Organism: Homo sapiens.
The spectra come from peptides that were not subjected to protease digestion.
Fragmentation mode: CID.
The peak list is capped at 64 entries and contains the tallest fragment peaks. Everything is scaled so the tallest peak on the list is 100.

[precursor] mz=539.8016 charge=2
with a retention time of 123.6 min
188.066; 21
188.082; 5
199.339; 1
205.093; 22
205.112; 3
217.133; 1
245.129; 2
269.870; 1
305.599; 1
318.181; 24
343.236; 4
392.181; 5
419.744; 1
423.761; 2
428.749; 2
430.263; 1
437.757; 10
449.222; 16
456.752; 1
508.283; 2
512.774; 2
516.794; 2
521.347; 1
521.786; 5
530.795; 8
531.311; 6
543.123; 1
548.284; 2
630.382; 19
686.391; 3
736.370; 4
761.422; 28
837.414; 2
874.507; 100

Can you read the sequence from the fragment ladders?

Neutral mass 1077.589 Da (precursor m/z 539.8016, 2+).

y ladder from the C-terminus, baseline water + proton = 19.018:
y2 318.181: +299.163 = a gap that may be L/I + W (this step gives no order)
y3 449.222: +131.041 = M
y4 548.284: +99.062 = V
y6 736.370: +188.086 = a gap that may be S + T (this step gives no order)
y7 837.414: +101.044 = T
The gap from the last y ion to the whole peptide (MH+) is 241.18, which corresponds to a gap that may be K + L/I (this step gives no order)

From a start of one proton (1.007), the b ions read from the N-terminal end:
b ion 343.236: +342.229 = an unresolved gap
b ion 430.263: +87.027 = S
b ion 531.311: +101.048 = T
b ion 630.382: +99.071 = V
b ion 761.422: +131.040 = M
b ion 874.507: +113.085 = L/I
Delta mass, final b ion to full peptide (MH+ minus water): 186.08 = W

That gives [241.18 Da]TSTVMLW; these steps do not settle the rest. L is written for L/I.

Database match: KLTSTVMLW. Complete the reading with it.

The gap of 241.18 is KL, calculated 241.179.
The peptide's calculated mass is 1077.589 Da.

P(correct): 99%
Ions assigned: int ML (245.129), y2 (318.181), b3 (343.236), b8-H2O 2+ (428.749), b4 (430.263), b8 2+ (437.757), y3 (449.222), precursor-H2O 2+ (530.795), b5 (531.311), y4 (548.284), b6 (630.382), y6 (736.370), b7 (761.422), y7 (837.414), b8 (874.507)